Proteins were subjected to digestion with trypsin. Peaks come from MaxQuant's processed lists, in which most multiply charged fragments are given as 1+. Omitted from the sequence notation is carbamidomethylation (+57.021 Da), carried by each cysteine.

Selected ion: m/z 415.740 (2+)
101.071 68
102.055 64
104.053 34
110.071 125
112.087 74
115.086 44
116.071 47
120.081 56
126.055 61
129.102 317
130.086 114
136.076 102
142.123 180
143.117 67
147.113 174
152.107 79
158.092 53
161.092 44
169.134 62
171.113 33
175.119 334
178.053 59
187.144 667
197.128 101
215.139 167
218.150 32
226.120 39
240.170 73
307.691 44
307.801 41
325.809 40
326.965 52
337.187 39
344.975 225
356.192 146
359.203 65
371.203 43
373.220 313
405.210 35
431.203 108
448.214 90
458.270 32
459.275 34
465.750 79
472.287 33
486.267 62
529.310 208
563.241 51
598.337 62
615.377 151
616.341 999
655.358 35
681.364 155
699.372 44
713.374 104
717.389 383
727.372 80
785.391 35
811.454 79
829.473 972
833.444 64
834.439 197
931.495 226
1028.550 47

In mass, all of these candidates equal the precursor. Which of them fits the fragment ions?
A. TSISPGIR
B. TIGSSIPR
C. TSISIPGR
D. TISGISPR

Best fit: D

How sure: good, 95%
Assigned peaks: imm(R-17) = 112.087, y1-17 = 158.092, y1 = 175.119, a2 = 187.144, b2-18 = 197.128, b2 = 215.139, y3 = 359.203, y4 = 472.287, y5 = 529.310, y6 = 616.341